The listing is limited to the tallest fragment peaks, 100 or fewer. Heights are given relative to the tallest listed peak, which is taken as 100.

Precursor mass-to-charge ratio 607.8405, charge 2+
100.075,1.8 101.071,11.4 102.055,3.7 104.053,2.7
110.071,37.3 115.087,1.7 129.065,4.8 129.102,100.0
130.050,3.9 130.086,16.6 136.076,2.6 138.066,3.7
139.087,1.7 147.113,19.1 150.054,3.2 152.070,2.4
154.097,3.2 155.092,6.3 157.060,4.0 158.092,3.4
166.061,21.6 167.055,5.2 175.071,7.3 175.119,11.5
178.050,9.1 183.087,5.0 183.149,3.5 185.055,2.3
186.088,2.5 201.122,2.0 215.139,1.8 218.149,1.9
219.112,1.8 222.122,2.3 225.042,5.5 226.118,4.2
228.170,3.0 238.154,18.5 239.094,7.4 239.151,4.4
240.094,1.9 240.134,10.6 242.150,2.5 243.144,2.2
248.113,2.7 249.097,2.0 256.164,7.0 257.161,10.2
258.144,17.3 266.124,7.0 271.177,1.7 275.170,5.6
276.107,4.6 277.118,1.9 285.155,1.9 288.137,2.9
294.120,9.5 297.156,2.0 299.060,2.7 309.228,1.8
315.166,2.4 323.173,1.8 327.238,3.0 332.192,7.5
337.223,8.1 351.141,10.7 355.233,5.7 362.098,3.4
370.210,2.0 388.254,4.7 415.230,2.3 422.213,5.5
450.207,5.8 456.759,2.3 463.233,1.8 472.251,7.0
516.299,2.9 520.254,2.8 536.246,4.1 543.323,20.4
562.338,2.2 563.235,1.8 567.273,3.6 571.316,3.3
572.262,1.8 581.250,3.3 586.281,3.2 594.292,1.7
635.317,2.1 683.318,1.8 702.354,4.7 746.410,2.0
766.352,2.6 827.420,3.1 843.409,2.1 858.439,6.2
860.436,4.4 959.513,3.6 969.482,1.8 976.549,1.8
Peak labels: y1 +K 147.11 | y2 +Q 275.17 | y3 +I 388.25 | y6 +KDD 746.41 | y7 +N 860.44 | y8 +V 959.51 | b2 +[Formyl]-VK 256.16 | b3 +V 355.23 | b7 827.42 | y1-H2O 129.10 | y1-NH3 130.09 | y2-H2O 257.16 | y2-NH3 258.14 | y7-NH3 843.41 | y7-NH3++ 422.21 | b2-H2O 238.15 | b3-H2O 337.22 | a1 100.08 | a2 228.17 | a3 327.24 | imm Q 101.07
Interpretation: [Formyl]-VKVNKDDIQK 90%
PTMs: formylation on the N-terminus
Calculated monoisotopic mass: 1213.6667 Da
Precursor error: -0.2 ppm
Intensity explained: 41%
Bonds covered: 6 of 9
Taxon: Mus musculus
Precursor neutral mass: 1213.666 Da
Order not shown by the fragments: V1-K2, K5-D7

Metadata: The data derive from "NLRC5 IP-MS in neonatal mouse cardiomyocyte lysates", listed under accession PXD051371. Source organism: Mus musculus. Proteolytic enzyme: trypsin. Acquired on Q Exactive HF with HCD.